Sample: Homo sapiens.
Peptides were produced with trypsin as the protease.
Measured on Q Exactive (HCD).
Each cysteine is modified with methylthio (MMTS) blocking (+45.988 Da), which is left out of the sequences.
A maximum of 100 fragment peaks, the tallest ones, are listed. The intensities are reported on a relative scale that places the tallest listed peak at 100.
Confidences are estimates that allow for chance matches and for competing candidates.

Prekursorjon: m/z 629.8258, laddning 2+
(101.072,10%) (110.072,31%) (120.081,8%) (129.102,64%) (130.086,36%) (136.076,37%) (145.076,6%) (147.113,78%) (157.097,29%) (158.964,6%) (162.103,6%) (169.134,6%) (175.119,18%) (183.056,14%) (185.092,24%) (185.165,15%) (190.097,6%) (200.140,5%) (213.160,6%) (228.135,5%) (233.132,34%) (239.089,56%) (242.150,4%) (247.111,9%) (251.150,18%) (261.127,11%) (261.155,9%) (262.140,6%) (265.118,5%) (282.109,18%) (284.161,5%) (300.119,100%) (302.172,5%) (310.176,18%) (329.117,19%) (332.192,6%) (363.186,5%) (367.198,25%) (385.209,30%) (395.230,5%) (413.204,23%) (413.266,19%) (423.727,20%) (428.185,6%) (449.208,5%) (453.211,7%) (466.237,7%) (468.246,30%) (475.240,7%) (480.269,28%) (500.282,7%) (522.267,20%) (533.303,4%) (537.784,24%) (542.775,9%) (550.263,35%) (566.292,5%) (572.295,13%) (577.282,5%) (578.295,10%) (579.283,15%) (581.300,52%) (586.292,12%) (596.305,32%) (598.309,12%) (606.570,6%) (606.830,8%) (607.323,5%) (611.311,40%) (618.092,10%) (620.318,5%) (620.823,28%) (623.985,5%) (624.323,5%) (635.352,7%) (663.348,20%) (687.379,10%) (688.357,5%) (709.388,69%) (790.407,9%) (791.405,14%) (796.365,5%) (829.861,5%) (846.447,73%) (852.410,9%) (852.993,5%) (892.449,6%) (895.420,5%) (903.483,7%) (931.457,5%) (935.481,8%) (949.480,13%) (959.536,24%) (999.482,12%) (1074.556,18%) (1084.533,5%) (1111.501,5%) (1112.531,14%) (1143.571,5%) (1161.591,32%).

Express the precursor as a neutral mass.
1257.637 Da. Working: subtract the proton mass 1.00728 from the m/z, then multiply by 2.

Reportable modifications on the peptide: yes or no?
No, none.

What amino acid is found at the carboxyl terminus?
Lysine, symbol K.

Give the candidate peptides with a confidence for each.
PSDLHLQTGYK 0.99

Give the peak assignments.
immonium Q at 101.072 | immonium H at 110.072 | y1-H2O at 129.102 | y1-NH3 at 130.086 | immonium Y at 136.076 | y1 at 147.113 | a2 at 157.097 | b2 at 185.092 | int LQ at 242.150 | int LH at 251.150 | b3-H2O at 282.109 | b3 at 300.119 | y2 at 310.176 | y3 at 367.198 | a4 at 385.209 | b4 at 413.204 | y7(2+) at 423.727 | int SDLH at 453.211 | b9-H2O(2+) at 466.237 | y4 at 468.246 | b9(2+) at 475.240 | y8(2+) at 480.269 | a5 at 522.267 | y9(2+) at 537.784 | b5 at 550.263 | y10-H2O(2+) at 572.295 | y5-H2O at 578.295 | y5-NH3 at 579.283 | y10(2+) at 581.300 | y5 at 596.305 | precursor-H2O(2+) at 620.823 | a6 at 635.352 | b6 at 663.348 | y6 at 709.388 | b7 at 791.405 | y7 at 846.447 | b8 at 892.449 | b9-H2O at 931.457 | b9 at 949.480 | y8 at 959.536 | y9 at 1074.556 | b10 at 1112.531 | y10-H2O at 1143.571 | y10 at 1161.591

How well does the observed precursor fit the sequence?
Referenced to the computed m/z of 629.8250, the error is +1.3 ppm.

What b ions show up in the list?
b2, b3, b4, b5, b6, b7, b8, b9 and b10.

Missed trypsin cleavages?
The peptide contains none.